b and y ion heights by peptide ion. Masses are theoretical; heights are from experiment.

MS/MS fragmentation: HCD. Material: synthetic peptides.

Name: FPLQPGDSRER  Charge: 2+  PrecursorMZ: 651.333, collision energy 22
175.119 = 282 y1
245.128 = 55 b2
304.162 = 33 y2
358.213 = 56 b3
408.702 = 79 y7++
472.731 = 174 y8++
486.271 = 329 b4
529.273 = 363 y9++
547.295 = 999 y4
577.799 = 205 y10++
583.324 = 40 b5
755.372 = 757 b7
816.396 = 443 y7
944.454 = 74 y8
1127.548 = 201 b10

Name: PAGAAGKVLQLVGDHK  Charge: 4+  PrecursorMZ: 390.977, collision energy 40
147.113 = 354 y1
169.097 = 453 b2
200.103 = 50 y3++
226.119 = 449 b3
277.158 = 87 b7++
278.148 = 62 y5++
284.172 = 999 y2
297.156 = 532 b4
326.692 = 280 b8++
368.193 = 399 b5
383.235 = 238 b9++
399.199 = 98 y3
425.214 = 180 b6
456.220 = 795 y4
553.309 = 257 b7
555.289 = 349 y5
652.378 = 85 b8
668.391 = 218 y13++
765.462 = 78 b9

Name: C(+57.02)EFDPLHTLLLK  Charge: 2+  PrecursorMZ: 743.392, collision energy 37
147.113 = 357 y1
260.197 = 294 y2
290.081 = 999 b2
362.739 = 30 y6++
373.281 = 97 y3
419.281 = 22 y7++
437.149 = 186 b3
450.189 = 56 b7++
467.808 = 84 y8++
486.365 = 100 y4
500.713 = 98 b8++
525.321 = 27 y9++
552.176 = 147 b4
557.255 = 16 b9++
587.413 = 169 y5
598.856 = 10 y10++
649.229 = 30 b5
724.472 = 203 y6
762.313 = 42 b6
837.556 = 47 y7
899.372 = 60 b7
934.608 = 346 y8
1000.419 = 87 b8
1049.635 = 65 y9
1113.503 = 86 b9
1196.704 = 83 y10
1226.587 = 57 b10
1325.746 = 9 y11
1339.672 = 17 b11

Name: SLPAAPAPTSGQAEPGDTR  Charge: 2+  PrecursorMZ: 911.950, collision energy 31
201.123 = 34 b2
276.167 = 384 y2
298.176 = 40 b3
369.213 = 58 b4
440.250 = 62 b5
545.268 = 278 y5
608.284 = 324 y12++
643.802 = 40 y13++
674.310 = 34 y6
692.329 = 239 y14++
727.847 = 116 y15++
745.348 = 63 y7
811.892 = 182 y17++
930.428 = 46 y9
1017.460 = 70 y10
1118.507 = 52 y11
1215.560 = 396 y12
1286.597 = 72 y13
1383.650 = 999 y14
1454.687 = 76 y15
1525.724 = 38 y16
1622.777 = 23 y17

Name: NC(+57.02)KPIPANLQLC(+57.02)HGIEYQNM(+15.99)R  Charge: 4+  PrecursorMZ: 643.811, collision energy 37
175.119 = 366 y1
250.618 = 150 b4++
275.081 = 999 b2
322.154 = 102 y2
355.686 = 77 b6++
364.163 = 67 y5++
391.205 = 125 b7++
403.176 = 267 b3
436.197 = 376 y3
448.226 = 158 b8++
485.227 = 31 y7++
504.768 = 84 b9++
516.259 = 33 b13+++
564.256 = 363 y4
582.267 = 681 y9++
613.313 = 608 b5
625.340 = 34 b11++
662.282 = 228 y10++
718.824 = 204 y11++
727.319 = 384 y5
781.403 = 290 b7
782.853 = 122 y12++
839.395 = 180 y13++
856.362 = 447 y6
895.445 = 317 b8
896.417 = 260 y14++
931.935 = 96 y15++
969.446 = 135 y7
980.462 = 58 y16++
1026.467 = 521 y8
1163.526 = 213 y9
1323.557 = 122 y10
1436.641 = 53 y11